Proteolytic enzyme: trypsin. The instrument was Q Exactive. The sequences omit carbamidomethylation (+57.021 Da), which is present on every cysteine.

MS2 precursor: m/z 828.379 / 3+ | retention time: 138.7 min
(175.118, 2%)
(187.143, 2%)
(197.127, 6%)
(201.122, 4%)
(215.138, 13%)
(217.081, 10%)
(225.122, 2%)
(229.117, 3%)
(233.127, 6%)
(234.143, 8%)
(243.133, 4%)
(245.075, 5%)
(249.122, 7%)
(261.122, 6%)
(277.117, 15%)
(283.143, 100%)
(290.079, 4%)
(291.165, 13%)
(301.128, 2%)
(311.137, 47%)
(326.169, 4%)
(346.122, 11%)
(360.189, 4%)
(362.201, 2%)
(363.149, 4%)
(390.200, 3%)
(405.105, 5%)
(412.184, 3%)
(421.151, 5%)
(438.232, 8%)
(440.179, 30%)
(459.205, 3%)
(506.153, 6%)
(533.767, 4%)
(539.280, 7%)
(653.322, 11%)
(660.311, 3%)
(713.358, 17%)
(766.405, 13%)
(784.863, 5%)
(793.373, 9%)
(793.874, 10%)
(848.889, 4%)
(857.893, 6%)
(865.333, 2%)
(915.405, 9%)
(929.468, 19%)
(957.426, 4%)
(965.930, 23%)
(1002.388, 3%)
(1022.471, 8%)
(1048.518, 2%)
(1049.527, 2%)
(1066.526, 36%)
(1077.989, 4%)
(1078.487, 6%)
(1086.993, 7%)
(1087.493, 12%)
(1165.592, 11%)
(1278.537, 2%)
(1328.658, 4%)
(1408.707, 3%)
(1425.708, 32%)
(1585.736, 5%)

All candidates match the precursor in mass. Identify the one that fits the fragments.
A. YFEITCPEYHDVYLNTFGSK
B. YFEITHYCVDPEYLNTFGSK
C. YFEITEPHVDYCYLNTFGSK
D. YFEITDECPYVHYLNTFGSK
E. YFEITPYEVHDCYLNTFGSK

It's D: YFEITDECPYVHYLNTFGSK.

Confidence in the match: very strong, 99%
Peak annotations: 283.143 is a2, 311.137 is b2, 1066.526 is y9, 1425.708 is y12, 440.179 is b3, 965.930 is y16²⁺, 929.468 is y8, 713.358 is y12²⁺, 277.117 is internal FE, 215.138 is internal IT, 766.405 is y7, 291.165 is y3, 1087.493 is y18²⁺ 13C, 1165.592 is y10, 346.122 is internal TDE, 653.322 is y6, 217.081 is internal TD, 793.874 is y13²⁺ 13C, 915.405 is y15²⁺, 793.373 is y13²⁺, 438.232 is y4, 234.143 is y2, 1022.471 is y17²⁺, 1086.993 is y18²⁺, 539.280 is y5, 249.122 is internal TF, 506.153 is internal TDEC, 197.127 is internal IT-H2O, 857.893 is y14²⁺, 233.127 is internal PY-CO, 1078.487 is y18-NH3²⁺, 261.122 is internal PY, 245.075 is internal DE, 1585.736 is y13, 405.105 is internal DEC, 421.151 is internal CPY, 784.863 is y13-NH3²⁺, 848.889 is y14-H2O²⁺, 1328.658 is y11, 290.079 is internal EC, 533.767 is y9²⁺, 243.133 is internal EI, 1077.989 is y18-H2O²⁺, 360.189 is internal PYV, 459.205 is internal EITD, 412.184 is a3, 390.200 is internal FEI, 660.311 is internal PYVHY, 225.122 is internal EI-H2O, 301.128 is internal HY, 1049.527 is y9-H2O 13C, 187.143 is internal IT-CO, 1048.518 is y9-H2O